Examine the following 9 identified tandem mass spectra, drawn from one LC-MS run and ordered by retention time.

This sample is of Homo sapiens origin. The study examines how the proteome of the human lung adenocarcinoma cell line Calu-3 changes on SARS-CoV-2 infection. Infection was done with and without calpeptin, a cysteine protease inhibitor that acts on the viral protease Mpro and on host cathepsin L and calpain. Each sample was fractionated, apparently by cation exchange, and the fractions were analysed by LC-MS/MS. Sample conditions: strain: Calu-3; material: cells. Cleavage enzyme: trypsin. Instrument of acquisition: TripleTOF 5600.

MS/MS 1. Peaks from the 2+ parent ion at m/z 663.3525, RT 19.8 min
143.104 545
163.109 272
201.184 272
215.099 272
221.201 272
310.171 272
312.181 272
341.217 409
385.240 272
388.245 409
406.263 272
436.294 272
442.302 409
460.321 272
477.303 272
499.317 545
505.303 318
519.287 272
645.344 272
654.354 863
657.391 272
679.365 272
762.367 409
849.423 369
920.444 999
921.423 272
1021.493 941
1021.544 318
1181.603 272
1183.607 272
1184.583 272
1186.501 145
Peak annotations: b1 406.263 | b2 477.303 | y5 519.287 | precursor-H2O(2+) 654.354 | b4 679.365 | y7 762.367 | y9 920.444
Peptide: (+304.21)-TASDQATTAR
Estimated confidence: 99%
Modifications: an iTRAQ 8-plex tag on the N-terminus
Bonds covered: 5 of 9
Precursor neutral mass: 1324.690 Da
Residues whose order the peaks leave open: A6-R10

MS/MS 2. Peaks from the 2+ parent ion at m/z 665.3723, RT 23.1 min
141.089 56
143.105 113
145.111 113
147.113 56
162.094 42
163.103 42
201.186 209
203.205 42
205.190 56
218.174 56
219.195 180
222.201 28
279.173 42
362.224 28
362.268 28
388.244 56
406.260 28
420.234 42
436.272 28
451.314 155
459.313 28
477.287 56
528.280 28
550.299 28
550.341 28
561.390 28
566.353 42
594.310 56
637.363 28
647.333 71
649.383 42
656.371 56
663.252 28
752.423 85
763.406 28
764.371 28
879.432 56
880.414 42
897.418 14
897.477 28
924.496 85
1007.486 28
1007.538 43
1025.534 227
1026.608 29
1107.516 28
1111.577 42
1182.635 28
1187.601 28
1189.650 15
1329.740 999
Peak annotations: b1 406.260 | y1 451.314 | a3 550.341 | y2 566.353 | b4 649.383 | precursor-H2O(2+) 656.371 | y4 752.423 | b6 879.432 | y6 924.496 | precursor 1329.740
Peptide: (+304.21)-TATADDK(+304.21)
Estimated confidence: 90%
Modifications: an iTRAQ 8-plex tag on the N-terminus and an iTRAQ 8-plex tag on K7
Bonds covered: 5 of 6
Precursor neutral mass: 1328.730 Da
Residues whose order the peaks leave open: A2-T3

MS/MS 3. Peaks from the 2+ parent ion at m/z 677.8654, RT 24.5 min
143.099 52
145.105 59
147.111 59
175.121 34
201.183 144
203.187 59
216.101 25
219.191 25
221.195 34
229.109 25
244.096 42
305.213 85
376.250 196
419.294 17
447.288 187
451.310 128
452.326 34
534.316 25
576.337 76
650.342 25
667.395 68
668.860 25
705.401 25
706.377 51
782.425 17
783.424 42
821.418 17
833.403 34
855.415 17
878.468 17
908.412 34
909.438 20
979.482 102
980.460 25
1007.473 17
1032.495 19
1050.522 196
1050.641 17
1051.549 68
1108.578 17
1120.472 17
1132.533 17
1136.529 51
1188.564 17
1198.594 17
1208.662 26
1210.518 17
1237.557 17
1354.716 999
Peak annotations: y1 175.121 | tag ion 305.213 | b1 376.250 | a2 419.294 | b2 447.288 | b3 534.316 | precursor-H2O(2+) 668.860 | y8 821.418 | y10 979.482
Peptide: (+304.21)-AASLGSSQSSR
Estimated confidence: 90%
Modifications: an iTRAQ 8-plex tag on the N-terminus
Bonds covered: 4 of 10
Precursor neutral mass: 1353.716 Da
Residues whose order the peaks leave open: L4-S10

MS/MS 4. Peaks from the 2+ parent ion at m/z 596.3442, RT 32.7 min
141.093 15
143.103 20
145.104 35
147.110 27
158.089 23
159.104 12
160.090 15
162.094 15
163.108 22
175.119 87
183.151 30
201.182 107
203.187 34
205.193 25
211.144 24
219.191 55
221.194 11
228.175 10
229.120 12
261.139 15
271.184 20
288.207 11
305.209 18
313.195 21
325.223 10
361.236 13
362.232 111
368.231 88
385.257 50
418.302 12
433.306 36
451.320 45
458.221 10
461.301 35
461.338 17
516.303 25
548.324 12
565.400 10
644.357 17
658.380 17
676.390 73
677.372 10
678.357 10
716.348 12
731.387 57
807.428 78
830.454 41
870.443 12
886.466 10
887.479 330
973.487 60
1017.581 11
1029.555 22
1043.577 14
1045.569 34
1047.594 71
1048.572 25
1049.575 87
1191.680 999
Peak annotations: y1-NH3 158.089 | y1 175.119 | y2 288.207 | b1 362.232 | y3-NH3 368.231 | y3 385.257 | a2 433.306 | b2 461.301 | y4 516.303 | b3 548.324 | y5 644.357 | b4-H2O 658.380 | b4 676.390 | y6 731.387 | b5 807.428 | y7 830.454 | b6-H2O 886.466 | b7 1017.581 | precursor 1191.680
Peptide: (+304.21)-GVSQMPLR
Estimated confidence: 99%
Modifications: an iTRAQ 8-plex tag on the N-terminus
Bonds covered: 7 of 7
Precursor neutral mass: 1190.674 Da
Residues whose order the peaks leave open: none

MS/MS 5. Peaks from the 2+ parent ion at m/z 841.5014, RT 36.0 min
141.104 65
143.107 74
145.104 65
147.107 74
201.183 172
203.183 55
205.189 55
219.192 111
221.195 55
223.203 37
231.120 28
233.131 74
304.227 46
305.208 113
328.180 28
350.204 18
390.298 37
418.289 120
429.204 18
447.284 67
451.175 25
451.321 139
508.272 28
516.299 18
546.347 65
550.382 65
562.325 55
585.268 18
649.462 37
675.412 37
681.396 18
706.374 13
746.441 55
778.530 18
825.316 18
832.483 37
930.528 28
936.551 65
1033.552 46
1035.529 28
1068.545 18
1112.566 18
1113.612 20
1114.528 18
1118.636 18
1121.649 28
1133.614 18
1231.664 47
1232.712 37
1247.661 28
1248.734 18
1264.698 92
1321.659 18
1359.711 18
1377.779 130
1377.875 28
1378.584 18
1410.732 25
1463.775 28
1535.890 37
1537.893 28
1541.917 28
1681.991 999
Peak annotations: tag ion 305.208 | a1 390.298 | b1 418.289 | y1 451.321 | b2 546.347 | y2 550.382 | y3 649.462 | b4 746.441 | precursor-H2O(2+) 832.483 | y6 936.551 | b7 1033.552 | y8-H2O 1118.636 | b9 1231.664 | y9-NH3 1247.661 | y9 1264.698 | precursor 1681.991
Peptide: (+304.21)-IQEAGTEVVK(+304.21)
Estimated confidence: 99%
Modifications: an iTRAQ 8-plex tag on the N-terminus and an iTRAQ 8-plex tag on K10
Bonds covered: 6 of 9
Precursor neutral mass: 1680.988 Da
Residues whose order the peaks leave open: E3-A4, G5-E7

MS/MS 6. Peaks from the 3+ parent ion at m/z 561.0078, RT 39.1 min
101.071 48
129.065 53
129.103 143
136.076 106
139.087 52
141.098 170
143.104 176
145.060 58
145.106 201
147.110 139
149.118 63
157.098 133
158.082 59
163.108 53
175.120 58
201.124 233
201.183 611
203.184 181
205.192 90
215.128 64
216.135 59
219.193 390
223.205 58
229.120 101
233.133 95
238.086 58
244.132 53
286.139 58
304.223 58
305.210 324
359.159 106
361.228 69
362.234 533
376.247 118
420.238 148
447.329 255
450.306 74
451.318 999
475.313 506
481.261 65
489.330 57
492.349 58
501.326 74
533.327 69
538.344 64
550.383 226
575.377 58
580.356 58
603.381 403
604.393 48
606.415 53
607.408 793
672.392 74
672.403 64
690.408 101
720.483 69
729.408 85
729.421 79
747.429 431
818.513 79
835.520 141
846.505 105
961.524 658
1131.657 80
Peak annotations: imm(Q) 101.071 | GV-CO internal 129.103 | SG internal 145.060 | GV internal 157.098 | DI-CO internal 201.124 | DI internal 229.120 | DIG internal 286.139 | tag ion 305.210 | SGVD internal 359.159 | b1 362.234 | y1 451.318 | b2 475.313 | y2 550.383 | a3 575.377 | b3 603.381 | y3 607.408 | b4-H2O 672.403 | b4 690.408 | y4 720.483 | b5-H2O 729.421 | b5 747.429 | y5 835.520 | b6 846.505 | b7 961.524
Peptide: (+304.21)-GLQSGVDIGVK(+304.21)
Estimated confidence: 99%
Modifications: an iTRAQ 8-plex tag on the N-terminus and an iTRAQ 8-plex tag on K11
Bonds covered: 10 of 10
Precursor neutral mass: 1680.002 Da
Residues whose order the peaks leave open: none

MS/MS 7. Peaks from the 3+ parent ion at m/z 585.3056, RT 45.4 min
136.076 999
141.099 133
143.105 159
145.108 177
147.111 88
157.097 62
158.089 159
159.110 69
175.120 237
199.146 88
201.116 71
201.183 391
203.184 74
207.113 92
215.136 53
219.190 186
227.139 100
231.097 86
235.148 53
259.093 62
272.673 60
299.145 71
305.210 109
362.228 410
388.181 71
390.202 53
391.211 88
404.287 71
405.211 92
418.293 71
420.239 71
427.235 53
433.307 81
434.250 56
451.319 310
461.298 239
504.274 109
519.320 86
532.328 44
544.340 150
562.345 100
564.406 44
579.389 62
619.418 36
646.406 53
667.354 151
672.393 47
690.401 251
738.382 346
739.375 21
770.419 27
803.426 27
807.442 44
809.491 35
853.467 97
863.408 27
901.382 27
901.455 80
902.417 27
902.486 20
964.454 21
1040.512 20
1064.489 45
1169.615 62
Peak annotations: imm(Y) 136.076 | y1-NH3 158.089 | y1 175.120 | TE internal 231.097 | tag ion 305.210 | b1 362.228 | y3-NH3 388.181 | y3 405.211 | a2 433.307 | b2 461.298 | y4 504.274 | b3-H2O 544.340 | b3 562.345 | y5 667.354 | b4-H2O 672.393 | b4 690.401 | y6 738.382 | b5 853.467 | y7 901.455 | y8 1064.489
Peptide: (+304.21)-GVTQYYAYVTER
Estimated confidence: 99%
Modifications: an iTRAQ 8-plex tag on the N-terminus
Bonds covered: 10 of 11
Precursor neutral mass: 1752.895 Da
Residues whose order the peaks leave open: T10-E11

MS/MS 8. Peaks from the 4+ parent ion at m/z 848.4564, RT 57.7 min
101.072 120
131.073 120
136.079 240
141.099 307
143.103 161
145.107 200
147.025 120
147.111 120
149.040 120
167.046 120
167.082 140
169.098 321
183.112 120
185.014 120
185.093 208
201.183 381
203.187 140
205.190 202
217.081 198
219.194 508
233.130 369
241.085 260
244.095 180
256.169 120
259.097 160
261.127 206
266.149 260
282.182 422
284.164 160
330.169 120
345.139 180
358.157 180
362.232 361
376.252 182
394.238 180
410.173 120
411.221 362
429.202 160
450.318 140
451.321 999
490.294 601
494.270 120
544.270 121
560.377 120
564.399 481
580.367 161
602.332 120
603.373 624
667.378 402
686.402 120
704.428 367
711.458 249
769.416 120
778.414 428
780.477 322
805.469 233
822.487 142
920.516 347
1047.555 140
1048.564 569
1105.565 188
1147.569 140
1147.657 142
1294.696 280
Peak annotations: imm(Q) 101.072 | TDQ internal 345.139 | b1 362.232 | y1 451.321 | b2 490.294 | y2 564.399 | b3 603.373 | b4-H2O 686.402 | b4 704.428 | y3 711.458 | b5 805.469 | y4-NH3 822.487 | b6 920.516 | b7 1048.564 | b9 1294.696
Peptide: (+304.21)-GQLTTDQVFPYPSVLNEEQTQFLK(+304.21)
Estimated confidence: 90%
Modifications: an iTRAQ 8-plex tag on the N-terminus and an iTRAQ 8-plex tag on K24
Bonds covered: 11 of 23
Precursor neutral mass: 3389.796 Da
Residues whose order the peaks leave open: V8-F9, P10-Q21

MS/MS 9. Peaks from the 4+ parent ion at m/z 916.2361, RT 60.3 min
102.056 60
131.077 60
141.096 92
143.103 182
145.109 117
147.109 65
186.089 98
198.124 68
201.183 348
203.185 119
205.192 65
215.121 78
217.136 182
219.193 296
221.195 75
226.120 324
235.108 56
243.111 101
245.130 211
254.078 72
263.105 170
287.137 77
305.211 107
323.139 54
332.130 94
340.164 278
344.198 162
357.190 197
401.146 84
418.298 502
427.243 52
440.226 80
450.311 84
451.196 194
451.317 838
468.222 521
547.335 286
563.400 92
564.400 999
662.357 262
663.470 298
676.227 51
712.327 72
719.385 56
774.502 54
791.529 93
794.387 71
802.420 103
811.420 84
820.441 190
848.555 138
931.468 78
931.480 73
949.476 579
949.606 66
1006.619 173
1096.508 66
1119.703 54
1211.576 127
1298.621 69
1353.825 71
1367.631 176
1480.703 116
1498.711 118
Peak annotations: imm(E) 102.056 | PQ-CO internal 198.124 | PQ internal 226.120 | FS internal 235.108 | PF internal 245.130 | FD internal 263.105 | TGQ internal 287.137 | tag ion 305.211 | PQN internal 340.164 | PFV internal 344.198 | b1 418.298 | y1 451.317 | PQNQ internal 468.222 | b2 547.335 | y2 564.400 | b3 662.357 | y3 663.470 | b4 719.385 | y4-NH3 774.502 | y4 791.529 | b5-H2O 802.420 | b5 820.441 | y5 848.555 | b6-H2O 931.468 | b6 949.476 | y6 949.606 | y7 1006.619 | y8 1119.703 | b8 1211.576 | b9 1298.621 | y10 1353.825 | b10-H2O 1367.631 | b11-H2O 1480.703 | b11 1498.711
Peptide: (+304.21)-LEDGTEFDSSLPQNQPFVFSLGTGQVIK(+304.21)
Estimated confidence: 99%
Modifications: an iTRAQ 8-plex tag on the N-terminus and an iTRAQ 8-plex tag on K28
Bonds covered: 18 of 27
Precursor neutral mass: 3660.915 Da
Residues whose order the peaks leave open: F7-D8, S10-L11, P12-V18, F19-S20